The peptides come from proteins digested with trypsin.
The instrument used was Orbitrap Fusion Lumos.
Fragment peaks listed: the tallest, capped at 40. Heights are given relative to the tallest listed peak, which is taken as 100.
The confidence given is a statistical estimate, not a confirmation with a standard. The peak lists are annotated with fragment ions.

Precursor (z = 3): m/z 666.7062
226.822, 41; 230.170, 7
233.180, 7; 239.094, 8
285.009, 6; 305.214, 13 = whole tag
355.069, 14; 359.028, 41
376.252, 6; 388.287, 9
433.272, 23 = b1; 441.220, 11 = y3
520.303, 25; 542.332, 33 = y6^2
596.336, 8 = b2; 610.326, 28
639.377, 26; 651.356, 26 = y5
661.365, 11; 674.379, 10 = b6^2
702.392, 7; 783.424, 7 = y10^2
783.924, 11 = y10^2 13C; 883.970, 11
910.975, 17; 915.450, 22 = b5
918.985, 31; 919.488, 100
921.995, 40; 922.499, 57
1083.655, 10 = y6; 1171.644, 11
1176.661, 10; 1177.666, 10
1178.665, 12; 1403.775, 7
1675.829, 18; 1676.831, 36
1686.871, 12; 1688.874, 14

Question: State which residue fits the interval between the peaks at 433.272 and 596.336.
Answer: The peaks are 163.064 apart, matching tyrosine (Y) with residue mass 163.063.

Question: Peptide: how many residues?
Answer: 11 residues.

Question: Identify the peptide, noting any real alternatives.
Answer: [TMTpro]-QYGFDK[TMTpro]PLHER
How sure: 99%

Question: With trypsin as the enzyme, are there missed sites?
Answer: Count: 0.

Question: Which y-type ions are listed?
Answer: y3, y5, y6 and y10.

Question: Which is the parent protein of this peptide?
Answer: Peptide ABC transporter, permease protein (Bd0358, Q6MQU8), residues 76 to 86.